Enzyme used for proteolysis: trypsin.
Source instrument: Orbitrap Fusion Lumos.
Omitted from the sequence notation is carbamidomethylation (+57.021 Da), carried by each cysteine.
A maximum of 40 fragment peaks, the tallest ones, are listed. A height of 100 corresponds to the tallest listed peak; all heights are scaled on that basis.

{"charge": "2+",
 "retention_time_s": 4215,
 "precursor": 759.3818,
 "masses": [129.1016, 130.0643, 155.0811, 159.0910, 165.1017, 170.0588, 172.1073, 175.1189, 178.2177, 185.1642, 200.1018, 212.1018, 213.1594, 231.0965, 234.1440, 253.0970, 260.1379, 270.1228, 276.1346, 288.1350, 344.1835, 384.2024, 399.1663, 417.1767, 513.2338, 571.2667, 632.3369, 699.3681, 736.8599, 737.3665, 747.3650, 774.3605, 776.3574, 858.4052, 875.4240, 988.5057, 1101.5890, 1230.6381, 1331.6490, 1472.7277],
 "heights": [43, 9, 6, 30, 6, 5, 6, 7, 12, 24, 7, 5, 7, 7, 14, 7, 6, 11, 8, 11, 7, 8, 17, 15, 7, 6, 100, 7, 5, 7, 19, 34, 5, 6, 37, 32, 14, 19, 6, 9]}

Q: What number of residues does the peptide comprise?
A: 13 residues in total.

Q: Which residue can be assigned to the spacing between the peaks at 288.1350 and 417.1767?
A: Peak-to-peak difference 129.0417; matches glutamate (E), residue mass 129.0426.

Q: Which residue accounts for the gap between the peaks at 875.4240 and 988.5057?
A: Measured gap 113.0817 versus residue mass 113.0841: a match to leucine or isoleucine (L/I).

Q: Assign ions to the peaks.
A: y1 +R = 175.1189, y6 = 632.3369, y7 +D = 747.3650, y8 +Q = 875.4240, y9 +L = 988.5057, y10 +L = 1101.5890, y11 +E = 1230.6381, b2 +WT = 288.1350, b3 +E = 417.1767, b2-H2O = 270.1228, b3-H2O = 399.1663, a2 = 260.1379, int(TE) = 231.0965, int(TEL) = 344.1835, imm W = 159.0910

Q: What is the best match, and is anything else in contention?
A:
  WTELLQDPSTATR 0.99

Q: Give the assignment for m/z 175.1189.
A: Peak at m/z 175.1189, assigned y1: the last residue (R), charge 1+.